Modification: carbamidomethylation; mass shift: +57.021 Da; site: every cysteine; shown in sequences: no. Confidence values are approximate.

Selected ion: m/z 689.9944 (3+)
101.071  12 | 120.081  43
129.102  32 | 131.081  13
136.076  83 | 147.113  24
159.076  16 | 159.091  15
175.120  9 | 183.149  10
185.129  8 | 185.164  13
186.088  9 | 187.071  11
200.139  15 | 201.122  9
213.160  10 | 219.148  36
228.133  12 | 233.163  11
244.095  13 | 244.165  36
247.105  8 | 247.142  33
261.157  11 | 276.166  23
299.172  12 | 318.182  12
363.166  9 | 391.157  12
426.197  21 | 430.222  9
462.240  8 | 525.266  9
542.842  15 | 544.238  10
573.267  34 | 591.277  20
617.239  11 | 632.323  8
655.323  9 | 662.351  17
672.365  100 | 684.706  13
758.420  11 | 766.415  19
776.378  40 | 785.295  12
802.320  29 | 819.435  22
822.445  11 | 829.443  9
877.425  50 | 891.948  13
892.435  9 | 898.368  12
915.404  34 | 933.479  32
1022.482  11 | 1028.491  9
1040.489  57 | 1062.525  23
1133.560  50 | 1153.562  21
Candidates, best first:
1) ASDDDLANILYTSGTTGEPK (firm)
Formula: C87H138N22O36
Calculated monoisotopic mass: 2066.9644 Da
Explained intensity: 39%
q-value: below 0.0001
Measured neutral mass: 2066.961 Da
What each peak is: y1 = 147.11; y2 = 244.17; y6 = 632.32; y8 = 776.38; y9 = 877.43; y10 = 1040.49; y11 = 1153.56; b2 = 159.08; b6 = 617.24; b8 = 802.32; b9 = 915.40; b10 = 1028.49; y1-H2O = 129.10; y10-H2O = 1022.48; b8-NH3 = 785.30; b9-NH3 = 898.37; a2 = 131.08; internal LAN = 299.17; immonium Y = 136.08
Another precursor seems to contribute: VFAENFPIADTR, 2+, precursor 690.36. Ions: y1 = 175.12; b2 = 247.14; y2 = 276.17; b3 = 318.18; y6 = 672.37; y7 = 819.44; y8 = 933.48; y9 = 1062.53; y10 = 1133.56

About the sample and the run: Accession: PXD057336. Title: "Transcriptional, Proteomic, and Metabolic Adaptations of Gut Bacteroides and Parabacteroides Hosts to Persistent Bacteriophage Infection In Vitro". The enzyme used for digestion was trypsin. MS/MS on Orbitrap Exploris 480, fragmentation by HCD.